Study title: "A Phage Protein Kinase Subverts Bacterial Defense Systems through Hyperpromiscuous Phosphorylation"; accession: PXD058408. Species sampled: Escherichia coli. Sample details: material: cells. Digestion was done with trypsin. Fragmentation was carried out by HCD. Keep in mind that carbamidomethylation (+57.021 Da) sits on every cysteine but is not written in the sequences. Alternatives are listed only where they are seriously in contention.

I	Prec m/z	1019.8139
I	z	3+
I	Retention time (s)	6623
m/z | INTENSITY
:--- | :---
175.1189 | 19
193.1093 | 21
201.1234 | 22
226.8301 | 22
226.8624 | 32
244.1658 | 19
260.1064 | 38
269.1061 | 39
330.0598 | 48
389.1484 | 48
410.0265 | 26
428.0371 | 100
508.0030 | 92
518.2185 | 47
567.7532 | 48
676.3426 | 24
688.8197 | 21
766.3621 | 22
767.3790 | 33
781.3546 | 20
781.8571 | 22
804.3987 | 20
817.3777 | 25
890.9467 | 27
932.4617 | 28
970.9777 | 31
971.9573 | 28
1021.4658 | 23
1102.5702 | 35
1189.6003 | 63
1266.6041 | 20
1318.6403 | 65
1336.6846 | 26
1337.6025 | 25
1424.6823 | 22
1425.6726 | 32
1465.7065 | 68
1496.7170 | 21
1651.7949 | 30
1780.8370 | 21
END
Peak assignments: 269.1061 [b2]; 518.2185 [b10(2+)]; 567.7532 [b11(2+)]; 688.8197 [b13(2+)]; 781.3546 [b15(2+)]; 781.8571 [b15(2+)+i]; 1266.6041 [y10]; 1424.6823 [y12]
Call: HMTADAAAHEVIEGQASALEELDDEYLK selected as M+1 (moderate, 80%)
Neutral mass: 3056.420 Da (M+1 peak)